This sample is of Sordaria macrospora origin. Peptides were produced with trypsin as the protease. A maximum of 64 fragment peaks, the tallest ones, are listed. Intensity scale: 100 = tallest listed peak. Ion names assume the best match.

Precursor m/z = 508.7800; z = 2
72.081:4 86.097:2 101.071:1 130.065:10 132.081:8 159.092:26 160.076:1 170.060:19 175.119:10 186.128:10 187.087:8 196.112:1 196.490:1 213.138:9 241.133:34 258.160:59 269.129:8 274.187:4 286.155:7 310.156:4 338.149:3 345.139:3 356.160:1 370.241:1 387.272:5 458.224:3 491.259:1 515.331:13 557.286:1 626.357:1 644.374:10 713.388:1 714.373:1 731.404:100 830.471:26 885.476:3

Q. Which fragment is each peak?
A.
175.119  y1 +R
274.187  y2 +V
387.272  y3 +L
515.331  y4 +Q
644.374  y5 +E
731.404  y6 +S
830.471  y7 +V
286.155  b2 +WV
370.241  y3-NH3
626.357  y5-H2O
713.388  y6-H2O
714.373  y6-NH3
258.160  a2
345.139  int SEQ
458.224  int SEQL
72.081  imm V
86.097  imm L/I
101.071  imm Q
159.092  imm W

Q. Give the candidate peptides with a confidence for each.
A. {"WVSEQLVR": 0.99}

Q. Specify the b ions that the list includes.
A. b2.

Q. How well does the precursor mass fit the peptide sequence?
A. The m/z calculates to 508.7798, so the error is +0.4 ppm.